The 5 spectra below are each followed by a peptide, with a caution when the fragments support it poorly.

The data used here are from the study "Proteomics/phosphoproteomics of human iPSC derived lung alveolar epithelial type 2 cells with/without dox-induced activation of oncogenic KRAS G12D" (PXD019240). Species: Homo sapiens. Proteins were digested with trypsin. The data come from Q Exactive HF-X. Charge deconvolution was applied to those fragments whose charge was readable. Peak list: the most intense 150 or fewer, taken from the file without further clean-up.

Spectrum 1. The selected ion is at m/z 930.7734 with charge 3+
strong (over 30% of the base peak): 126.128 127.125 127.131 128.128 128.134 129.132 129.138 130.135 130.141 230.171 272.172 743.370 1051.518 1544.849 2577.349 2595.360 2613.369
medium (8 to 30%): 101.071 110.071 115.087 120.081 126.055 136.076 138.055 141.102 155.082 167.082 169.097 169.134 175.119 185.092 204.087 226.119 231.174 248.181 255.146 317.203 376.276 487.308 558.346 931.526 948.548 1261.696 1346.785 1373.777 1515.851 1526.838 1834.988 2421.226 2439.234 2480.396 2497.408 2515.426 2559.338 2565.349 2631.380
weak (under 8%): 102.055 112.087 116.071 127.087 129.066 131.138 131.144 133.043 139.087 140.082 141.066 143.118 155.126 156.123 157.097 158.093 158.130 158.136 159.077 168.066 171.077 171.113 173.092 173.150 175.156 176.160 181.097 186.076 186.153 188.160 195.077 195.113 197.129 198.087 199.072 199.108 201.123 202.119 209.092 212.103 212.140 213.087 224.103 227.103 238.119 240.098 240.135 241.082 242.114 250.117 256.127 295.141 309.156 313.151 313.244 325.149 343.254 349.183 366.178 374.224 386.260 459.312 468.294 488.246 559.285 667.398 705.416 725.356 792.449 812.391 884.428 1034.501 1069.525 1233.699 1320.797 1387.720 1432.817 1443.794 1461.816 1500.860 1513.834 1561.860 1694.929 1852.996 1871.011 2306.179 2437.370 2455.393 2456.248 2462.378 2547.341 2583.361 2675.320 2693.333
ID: [+229.1629]-SGLAFSRPSQLST[+79.9663]PAAS[+79.9663]PSASEPR
Conf.: 0.65
Other possibilities: [+229.1629]-SGLAFSRPSQLS[+79.9663]TPAAS[+79.9663]PSASEPR (0.30); [+229.1629]-SGLAFSRPSQLS[+79.9663]T[+79.9663]PAASPSASEPR (0.05)
The site of the modification is ambiguous.
Source protein: F-box/WD repeat-containing protein 9 (FBXW9, Q5XUX1)
Location: 43-66
Taxon: Homo sapiens
Precursor neutral mass: 2789.298 Da
What each peak is for the first candidate:
y2 272.17
tag ion 230.17
reporter ion 128.13
reporter ion 129.13
reporter ion 127.13
reporter ion 127.13
reporter ion 126.13
reporter ion 130.14
reporter ion 130.14
reporter ion 129.14
reporter ion 128.13
y7 743.37
y11-H3PO4 1051.52
y1 175.12
y2-NH3 255.15
F immonium 120.08
b4 558.35
b7 948.55
b3 487.31
b11 1373.78
Q immonium 101.07
tag ion iso1 231.17
b1 317.20
E immonium 102.06
int(PSQ) 313.15
reporter ion 131.14
reporter ion 131.14
R-NH3 immonium 112.09
y4 488.25
b5 705.42
a3 459.31
int(PSQ-H2O) 295.14
int(PSA) 256.13
int(PSA-H2O) 238.12
b2 374.22
y1-NH3 158.09
y5 559.29
b12-NH3 1443.79
int(PAA) 240.14
y7-H2O 725.36
b6 792.45
y8-H3PO4 812.39

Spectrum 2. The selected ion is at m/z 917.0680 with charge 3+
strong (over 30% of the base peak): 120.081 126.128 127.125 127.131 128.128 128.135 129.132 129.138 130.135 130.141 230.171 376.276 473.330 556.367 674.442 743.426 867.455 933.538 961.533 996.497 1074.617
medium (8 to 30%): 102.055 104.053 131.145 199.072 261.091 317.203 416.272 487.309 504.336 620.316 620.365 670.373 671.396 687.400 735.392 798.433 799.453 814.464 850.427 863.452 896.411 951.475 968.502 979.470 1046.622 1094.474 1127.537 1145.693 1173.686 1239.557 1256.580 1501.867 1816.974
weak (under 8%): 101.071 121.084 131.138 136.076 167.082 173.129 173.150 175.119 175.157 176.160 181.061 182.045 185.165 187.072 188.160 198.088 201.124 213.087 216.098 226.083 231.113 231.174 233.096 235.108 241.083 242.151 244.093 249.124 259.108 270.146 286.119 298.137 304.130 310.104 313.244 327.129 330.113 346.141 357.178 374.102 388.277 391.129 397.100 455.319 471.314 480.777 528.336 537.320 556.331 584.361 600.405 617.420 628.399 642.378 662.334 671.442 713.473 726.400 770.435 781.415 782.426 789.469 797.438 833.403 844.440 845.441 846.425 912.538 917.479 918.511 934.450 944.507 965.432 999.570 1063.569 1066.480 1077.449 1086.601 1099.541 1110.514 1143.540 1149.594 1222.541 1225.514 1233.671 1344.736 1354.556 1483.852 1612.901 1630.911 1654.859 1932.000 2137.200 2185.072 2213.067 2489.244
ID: [+229.1629]-SVAS[+79.9663]NQS[+79.9663]EMEFSSLQDM[+15.9949]PK[+229.1629]
Conf.: 0.99
Intensity explained: 51%
Bond coverage: 10 of 18
Source protein: Cell cycle and apoptosis regulator protein 2 (CCAR2, Q8N163)
Location: 675-693
Taxon: Homo sapiens
Precursor neutral mass: 2748.182 Da
What each peak is:
y2 473.33
tag ion 230.17
reporter ion 128.13
reporter ion 130.14
reporter ion 129.13
reporter ion 127.13
F immonium 120.08
y1 376.28
reporter ion 127.13
reporter ion 129.14
reporter ion 130.14
reporter ion 126.13
reporter ion 128.14
y3-CH4SO 556.37
b6-H3PO4 798.43
b8-H3PO4 1094.47
b2 416.27
y4-CH4SO 671.40
b3 487.31
y3 620.37
b5-H3PO4 670.37
y5-CH4SO 799.45
y4 735.39
y5 863.45
b6 896.41
reporter ion 131.15
E immonium 102.06
M immonium 104.05
b1 317.20
b7-H3PO4 965.43
b10-H3PO4 1354.56
Q immonium 101.07
reporter ion 131.14
b4-H3PO4 556.33
y5-H2O 845.44
b9-H3PO4 1225.51
y7-CH4SO 999.57
y8-CH4SO 1086.60
a2 388.28
tag ion iso1 231.17
F immonium iso1 121.08
int(LQD) 357.18
y5-NH3 846.43
y6-CH4SO 912.54
y2-H2O 455.32
y9-CH4SO 1233.67
y7 1063.57
int(QDM[+15.9949]) 391.13

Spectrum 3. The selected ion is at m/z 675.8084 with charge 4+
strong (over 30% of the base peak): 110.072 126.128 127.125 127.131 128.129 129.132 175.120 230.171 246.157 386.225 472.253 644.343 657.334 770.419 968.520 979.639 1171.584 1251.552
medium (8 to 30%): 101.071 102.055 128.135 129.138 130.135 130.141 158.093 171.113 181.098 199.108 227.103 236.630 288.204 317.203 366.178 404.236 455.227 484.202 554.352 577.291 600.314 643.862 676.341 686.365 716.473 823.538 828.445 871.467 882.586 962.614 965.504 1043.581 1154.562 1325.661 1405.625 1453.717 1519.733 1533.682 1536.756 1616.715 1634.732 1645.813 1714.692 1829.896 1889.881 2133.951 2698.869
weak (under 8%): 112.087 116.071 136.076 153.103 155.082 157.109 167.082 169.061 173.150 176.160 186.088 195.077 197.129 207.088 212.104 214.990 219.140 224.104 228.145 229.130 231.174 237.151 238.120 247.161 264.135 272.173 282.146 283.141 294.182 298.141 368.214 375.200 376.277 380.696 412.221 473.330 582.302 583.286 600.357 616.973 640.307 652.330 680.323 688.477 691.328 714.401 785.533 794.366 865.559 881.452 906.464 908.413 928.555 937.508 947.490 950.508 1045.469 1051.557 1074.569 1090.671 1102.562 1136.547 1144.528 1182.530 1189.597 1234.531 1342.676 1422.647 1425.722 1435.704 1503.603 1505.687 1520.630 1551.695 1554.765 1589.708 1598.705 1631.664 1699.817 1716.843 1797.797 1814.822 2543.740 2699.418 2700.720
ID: [+229.1629]-SSPVNNHHS[+79.9663]PGQT[+79.9663]PTLGQPEAR
Conf.: 0.99
Intensity explained: 63%
Bond coverage: 17 of 21
Precursor neutral mass: 2699.204 Da
What each peak is:
y6 657.33
y4 472.25
y2 246.16
b9-H3PO4 1171.58
y9 968.52
y1 175.12
H immonium 110.07
y7 770.42
reporter ion 129.13
reporter ion 128.13
tag ion 230.17
b2-H2O 386.23
reporter ion 127.13
reporter ion 127.13
reporter ion 126.13
b9-H2O 1251.55
reporter ion 130.14
reporter ion 129.14
reporter ion 130.14
y4-NH3 455.23
int(PT-H2O) 181.10
y8 871.47
int(LG) 171.11
int(PT) 199.11
reporter ion 128.14
b13-H3PO4 1634.73
b2 404.24
Q immonium 101.07
E immonium 102.06
b13-H2O 1714.69
b7 965.50
int(PE) 227.10
y5 600.31
y4^2 236.63
b12-H3PO4 1453.72
b6 828.45
b11-H2O 1405.63
b12-H2O 1533.68
b1 317.20
b11-H3PO4 1325.66
y1-NH3 158.09
int(PEA) 298.14
R-NH3 immonium 112.09
b12 1551.70
b8 1102.56
y5-H2O 582.30
y9-H2O 950.51
int(PGQ) 283.14
int(GQ) 186.09
y2-NH3 229.13
y6-NH3 640.31
y3 375.20
b4 600.36
y5-NH3 583.29
a8 1074.57
a7 937.51
int(PG) 155.08
b7-H2O 947.49
int(PV) 197.13
y10-H3PO4 1051.56
y1-H2O 157.11
b5 714.40
y2-H2O 228.15
tag ion iso1 231.17
y2 iso1 247.16

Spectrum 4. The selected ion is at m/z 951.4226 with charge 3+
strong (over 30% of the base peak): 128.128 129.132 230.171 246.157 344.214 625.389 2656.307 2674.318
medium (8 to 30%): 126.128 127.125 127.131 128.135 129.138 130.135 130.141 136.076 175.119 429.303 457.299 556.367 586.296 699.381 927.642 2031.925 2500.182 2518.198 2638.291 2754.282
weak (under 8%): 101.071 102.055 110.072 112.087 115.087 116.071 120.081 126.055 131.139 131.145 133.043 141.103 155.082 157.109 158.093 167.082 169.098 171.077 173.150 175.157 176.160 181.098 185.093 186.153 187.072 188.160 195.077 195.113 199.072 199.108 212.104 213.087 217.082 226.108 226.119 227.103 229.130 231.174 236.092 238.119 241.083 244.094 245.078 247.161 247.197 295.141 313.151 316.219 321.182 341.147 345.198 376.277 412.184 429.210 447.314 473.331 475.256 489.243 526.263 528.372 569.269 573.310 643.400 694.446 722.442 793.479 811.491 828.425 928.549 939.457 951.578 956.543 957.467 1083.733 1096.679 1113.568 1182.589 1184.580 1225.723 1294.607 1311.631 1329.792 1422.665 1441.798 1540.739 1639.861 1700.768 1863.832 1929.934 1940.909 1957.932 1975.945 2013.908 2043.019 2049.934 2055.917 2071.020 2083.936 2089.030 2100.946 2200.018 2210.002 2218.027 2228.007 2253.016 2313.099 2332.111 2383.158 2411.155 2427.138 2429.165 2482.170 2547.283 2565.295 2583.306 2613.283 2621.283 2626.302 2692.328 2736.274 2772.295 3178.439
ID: [+229.1629]-NLVS[+79.9663]PAYC[+57.0215]TQES[+79.9663]REEIPGGEAR
Conf.: 0.95
Intensity explained: 56%
Bond coverage: 11 of 21
Source protein: Gamma-taxilin (TXLNG, Q9NUQ3)
Location: 94-115
Taxon: Homo sapiens
Precursor neutral mass: 2851.246 Da
What each peak is:
y2 246.16
reporter ion 129.13
tag ion 230.17
b4-H3PO4 625.39
reporter ion 128.13
b1 344.21
reporter ion 127.13
y18-H3PO4 2031.93
reporter ion 127.13
y6 586.30
reporter ion 130.14
reporter ion 126.13
reporter ion 130.14
y1 175.12
b2 457.30
reporter ion 128.14
reporter ion 129.14
b3 556.37
Y immonium 136.08
a2 429.30
y7 699.38
b6-H3PO4 793.48
y11-H3PO4 1182.59
y10 1113.57
int(PGGE) 341.15
y6-NH3 569.27
b5-H3PO4 722.44
E immonium 102.06
a1 316.22
y1-NH3 158.09
int(PGG) 212.10
y8 828.43
y2-NH3 229.13
y2 iso1 247.16
R-NH3 immonium 112.09
y9 957.47
y14-H3PO4 1540.74
y16-H3PO4 1863.83
a3 528.37
int(PGGEA) 412.18
b7-H3PO4 956.54
C(cam) immonium 133.04
tag ion iso1 231.17
Q immonium 101.07
reporter ion 131.14
y12-H3PO4 1311.63
y15-H3PO4 1700.77
reporter ion 131.15
int(GGE) 244.09
b15-H3PO4 2055.92
y9-H2O 939.46
y5 489.24
y1-H2O 157.11

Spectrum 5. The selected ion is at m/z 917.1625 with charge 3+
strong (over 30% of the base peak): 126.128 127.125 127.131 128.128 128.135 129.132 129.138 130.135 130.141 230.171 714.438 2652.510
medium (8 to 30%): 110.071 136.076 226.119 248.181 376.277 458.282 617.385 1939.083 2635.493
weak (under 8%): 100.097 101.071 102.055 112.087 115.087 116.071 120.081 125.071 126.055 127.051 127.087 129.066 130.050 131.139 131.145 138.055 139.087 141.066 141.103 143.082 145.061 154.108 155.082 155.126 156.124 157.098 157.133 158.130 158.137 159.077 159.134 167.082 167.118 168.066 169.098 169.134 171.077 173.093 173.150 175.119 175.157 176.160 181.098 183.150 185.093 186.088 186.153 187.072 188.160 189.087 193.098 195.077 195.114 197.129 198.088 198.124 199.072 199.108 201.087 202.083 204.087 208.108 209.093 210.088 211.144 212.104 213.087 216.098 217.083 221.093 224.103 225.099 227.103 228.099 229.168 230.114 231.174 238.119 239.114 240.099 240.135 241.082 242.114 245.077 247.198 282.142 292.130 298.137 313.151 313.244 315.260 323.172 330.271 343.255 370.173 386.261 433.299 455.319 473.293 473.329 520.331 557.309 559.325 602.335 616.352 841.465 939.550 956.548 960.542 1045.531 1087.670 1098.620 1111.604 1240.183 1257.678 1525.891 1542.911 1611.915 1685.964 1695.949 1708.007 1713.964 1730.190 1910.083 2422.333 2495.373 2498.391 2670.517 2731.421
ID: [+229.1629]-LDTGPQSLSGK[+229.1629]ST[+79.9663]PQPPSGK[+229.1629]
Conf.: 0.45
Other possibilities: [+229.1629]-LDTGPQSLSGK[+229.1629]S[+79.9663]TPQPPSGK[+229.1629] (0.25); [+229.1629]-LDTGPQS[+79.9663]LSGK[+229.1629]STPQPPSGK[+229.1629] (0.20); [+229.1629]-LDTGPQSLS[+79.9663]GK[+229.1629]STPQPPSGK[+229.1629] (0.05)
The site of the modification is ambiguous.
Source protein: General transcription factor IIF subunit 1 (GTF2F1, P35269)
Location: 425-444
Taxon: Homo sapiens
Precursor neutral mass: 2748.466 Da
What each peak is for the first candidate:
reporter ion 129.13
reporter ion 128.13
reporter ion 127.13
tag ion 230.17
reporter ion 127.13
reporter ion 126.13
reporter ion 130.14
reporter ion 129.14
reporter ion 130.14
reporter ion 128.14
y5 714.44
b2 458.28
y4 617.39
y1 376.28
reporter ion 131.15
reporter ion 131.14
y7 939.55
Q immonium 101.07
tag ion iso1 231.17
b12-H2O 1611.92
b1 343.26
int(PSG) 242.11
a1 315.26
b4 616.35
int(PSG-H2O) 224.10
y2 433.30
y3 520.33
b6 841.47
int(PQP) 323.17
int(PQS) 313.15
int(GPQS) 370.17